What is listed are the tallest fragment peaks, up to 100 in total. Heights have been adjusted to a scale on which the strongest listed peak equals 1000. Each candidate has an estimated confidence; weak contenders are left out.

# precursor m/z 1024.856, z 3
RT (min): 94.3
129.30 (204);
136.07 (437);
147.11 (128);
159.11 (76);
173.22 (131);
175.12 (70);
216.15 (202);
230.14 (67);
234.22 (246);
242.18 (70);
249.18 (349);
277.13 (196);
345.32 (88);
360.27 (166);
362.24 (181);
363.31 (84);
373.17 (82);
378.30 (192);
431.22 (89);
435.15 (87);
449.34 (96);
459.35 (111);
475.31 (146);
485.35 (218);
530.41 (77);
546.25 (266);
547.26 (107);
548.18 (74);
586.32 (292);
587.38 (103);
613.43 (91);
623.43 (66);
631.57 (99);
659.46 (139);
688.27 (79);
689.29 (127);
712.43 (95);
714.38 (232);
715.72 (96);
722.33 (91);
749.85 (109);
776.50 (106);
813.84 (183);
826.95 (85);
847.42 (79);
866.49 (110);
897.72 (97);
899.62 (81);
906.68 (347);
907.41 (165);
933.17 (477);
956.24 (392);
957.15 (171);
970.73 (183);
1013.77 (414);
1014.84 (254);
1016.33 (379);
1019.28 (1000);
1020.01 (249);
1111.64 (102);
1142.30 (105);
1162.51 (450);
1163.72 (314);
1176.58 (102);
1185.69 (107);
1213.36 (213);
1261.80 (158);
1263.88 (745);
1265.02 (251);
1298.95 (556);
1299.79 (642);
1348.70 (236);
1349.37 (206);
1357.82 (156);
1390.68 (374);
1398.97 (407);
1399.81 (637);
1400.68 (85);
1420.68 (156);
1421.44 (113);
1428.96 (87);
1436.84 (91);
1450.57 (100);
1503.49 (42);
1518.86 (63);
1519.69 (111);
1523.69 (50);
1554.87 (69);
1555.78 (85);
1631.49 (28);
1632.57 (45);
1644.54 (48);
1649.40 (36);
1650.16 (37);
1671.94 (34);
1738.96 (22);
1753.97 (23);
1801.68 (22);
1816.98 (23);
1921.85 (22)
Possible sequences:
1) YLTVATVFRGPMSMKEVDEQMLAIQSK 0.99
Molecular formula: C135H222N34O41S3
Backbone bonds with an ion: 17 of 26
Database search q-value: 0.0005
Protein: Tubulin beta-6 chain (TUBB6, Q9BUF5)
Location: 310-336
Taxon: Homo sapiens
Peak annotations: {"y1": 147.11, "y2": 234.22, "y3": 362.24, "y4": 475.31, "y5": 546.25, "y6": 659.46, "y10": 1162.51, "y11": 1261.80, "y12": 1390.68, "y13": 1518.86, "y16³⁺": 623.43, "y23²⁺": 1298.95, "y25²⁺": 1398.97, "y25³⁺": 933.17, "b2": 277.13, "b3": 378.30, "b13²⁺": 712.43, "b14": 1554.87, "b16²⁺": 906.68, "b17²⁺": 956.24, "b18²⁺": 1013.77, "b20²⁺": 1142.30, "b23²⁺": 1299.79, "b25²⁺": 1420.68, "y2-H2O": 216.15, "b3-H2O": 360.27, "b5-H2O": 530.41, "b16-H2O²⁺": 897.72, "a2": 249.18, "a4": 449.34, "imm(Y)": 136.07, "y5 M+1": 547.26}

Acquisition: The sample originates from Homo sapiens. NP-40 lysis, pre-clearing, GFP-Trap nanobody pull-down, on-bead trypsin/LysC digestion, C18 StageTip desalting; nanoLC (50 cm C18, 100 min gradient) on Orbitrap Fusion, Orbitrap MS1 at 120,000, HCD MS2 in ion trap. Sample details: strain: MDA-MB-231; material: cell lysate; treatment: plated on fibrillar type I collagen; time: 90 min on collagen; extract: anti-GFP immunoprecipitation (GFP-Trap), on-bead digest. Proteins were digested with trypsin. Which instrument and fragmentation? Orbitrap Fusion and HCD. Fragment m/z values are accurate only to about 0.5.